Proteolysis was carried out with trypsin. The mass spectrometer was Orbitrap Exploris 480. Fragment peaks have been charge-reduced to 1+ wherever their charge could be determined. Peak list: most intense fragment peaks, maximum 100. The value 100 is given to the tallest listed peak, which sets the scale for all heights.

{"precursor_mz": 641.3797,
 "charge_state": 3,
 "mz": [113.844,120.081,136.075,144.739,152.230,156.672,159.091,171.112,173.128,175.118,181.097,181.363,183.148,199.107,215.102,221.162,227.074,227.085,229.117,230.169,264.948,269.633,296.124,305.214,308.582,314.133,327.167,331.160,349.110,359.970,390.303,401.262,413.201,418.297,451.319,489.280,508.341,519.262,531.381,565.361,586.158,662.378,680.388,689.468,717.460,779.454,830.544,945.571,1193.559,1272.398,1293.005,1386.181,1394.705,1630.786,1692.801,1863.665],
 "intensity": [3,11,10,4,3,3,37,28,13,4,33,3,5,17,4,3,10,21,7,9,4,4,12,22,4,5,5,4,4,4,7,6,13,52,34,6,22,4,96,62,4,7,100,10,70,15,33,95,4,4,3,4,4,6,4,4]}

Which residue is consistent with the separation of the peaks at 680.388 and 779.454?
The peaks are 99.066 apart, matching valine (V) with residue mass 99.068.

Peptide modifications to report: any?
Yes. Modification entry: a TMTpro tag on the N-terminus and a TMTpro tag on K12.

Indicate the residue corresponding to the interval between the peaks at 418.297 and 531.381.
The gap equals 113.084 and corresponds to leucine or isoleucine (L/I), which has a residue mass of 113.084.

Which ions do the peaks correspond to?
451.319 y1+ | 508.341 y2+ | 565.361 y3+ | 680.388 y4+ | 779.454 y5+ | 489.280 y7++ | 418.297 b1+ | 531.381 b2+ | 717.460 b3+ | 830.544 b4+ | 945.571 b5+ | 662.378 y4-H2O+ | 390.303 a1+ | 689.468 a3+ | 171.112 int PT-CO | 181.097 int PT-H2O | 199.107 int PT | 215.102 int VD | 229.117 int LD | 296.124 int DPT-H2O | 314.133 int DPT | 413.201 int DPTV | 159.091 Imm-W | 305.214 whole tag

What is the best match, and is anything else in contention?
* [+304.2071]-LLWLDPTVDGGK[+304.2071] [near certain]

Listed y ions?
y1, y2, y3, y4, y5 and y7.

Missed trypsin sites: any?
There are none.